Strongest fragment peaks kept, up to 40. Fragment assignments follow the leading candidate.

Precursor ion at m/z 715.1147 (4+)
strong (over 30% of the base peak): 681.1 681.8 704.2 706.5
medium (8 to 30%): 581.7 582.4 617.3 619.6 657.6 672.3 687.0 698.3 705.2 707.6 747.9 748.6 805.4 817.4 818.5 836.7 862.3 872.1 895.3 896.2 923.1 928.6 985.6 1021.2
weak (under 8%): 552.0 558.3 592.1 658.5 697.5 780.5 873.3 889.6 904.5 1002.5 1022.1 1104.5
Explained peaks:
- y5, 617.3
- y6 +S, 704.2
- y7 +I, 817.4
- b14++, 836.7
- b16+++ +AL, 619.6
- b17+++ +N, 657.6
- b18++ +A, 1021.2
- b18+++, 681.1
- b20+++ +IS, 747.9
- b23+++ +NDN, 862.3
- b24+++ +V, 895.3
- y16++ or b15++, 872.1
- y17++ or b16++, 928.6
- y6 13C, 705.2
Best candidate: KPMNHHQELENVTIALNAISNDNVR (very strong)
Matched intensity: 52%
Cleavages seen: 8 of 24
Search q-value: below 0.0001

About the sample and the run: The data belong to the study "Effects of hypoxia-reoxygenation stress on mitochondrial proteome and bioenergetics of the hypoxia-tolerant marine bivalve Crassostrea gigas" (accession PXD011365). The material is from Magallana gigas. Conditions of this sample: material: gill mitochondria; extract: phosphoprotein-enriched mitochondrial proteins. Digestion: trypsin. Fragment tolerance: 0.5 m/z.